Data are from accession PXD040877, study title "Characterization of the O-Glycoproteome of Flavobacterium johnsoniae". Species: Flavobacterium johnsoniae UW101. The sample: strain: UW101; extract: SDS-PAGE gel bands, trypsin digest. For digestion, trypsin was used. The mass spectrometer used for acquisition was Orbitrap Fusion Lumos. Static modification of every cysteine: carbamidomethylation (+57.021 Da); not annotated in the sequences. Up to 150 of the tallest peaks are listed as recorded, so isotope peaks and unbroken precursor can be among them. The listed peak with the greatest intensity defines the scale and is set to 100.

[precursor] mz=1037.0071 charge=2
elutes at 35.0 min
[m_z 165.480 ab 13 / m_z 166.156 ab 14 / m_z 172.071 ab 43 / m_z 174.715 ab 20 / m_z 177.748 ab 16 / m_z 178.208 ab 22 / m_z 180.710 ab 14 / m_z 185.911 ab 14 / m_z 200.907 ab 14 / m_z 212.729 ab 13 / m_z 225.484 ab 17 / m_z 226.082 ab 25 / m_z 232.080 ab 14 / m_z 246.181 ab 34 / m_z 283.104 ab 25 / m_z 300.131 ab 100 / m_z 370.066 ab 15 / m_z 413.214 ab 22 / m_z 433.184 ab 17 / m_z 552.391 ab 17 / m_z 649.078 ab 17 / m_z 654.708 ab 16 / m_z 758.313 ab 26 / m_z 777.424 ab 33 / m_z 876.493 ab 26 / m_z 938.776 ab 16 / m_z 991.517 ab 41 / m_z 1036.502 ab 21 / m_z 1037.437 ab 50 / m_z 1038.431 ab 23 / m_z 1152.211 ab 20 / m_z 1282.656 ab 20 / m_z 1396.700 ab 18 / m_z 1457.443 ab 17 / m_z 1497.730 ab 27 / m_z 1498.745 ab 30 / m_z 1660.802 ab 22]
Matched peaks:
y2 +VK 246.181
y7 777.424
y8 +V 876.493
y9 +D 991.517
y11 +YQ 1282.656
y12 +N 1396.700
y13 +T 1497.730
y14 +Y 1660.802
b2 +GN 172.071
b3 +Q 300.131
b4 +I 413.214
b3-NH3 283.104
int(NGNF) 433.184
y13 M+1 1498.745
Suggested sequence: GNQIYTNYQDVNGNFVVK [99%]
Molecular formula: C92H137N25O30; Error: +1.6 ppm; Bonds covered: 10 of 17; Precursor neutral mass: 2072.000 Da; Stretches of unproven order: G1-N2, Y8-Q9, N12-V16, V17-K18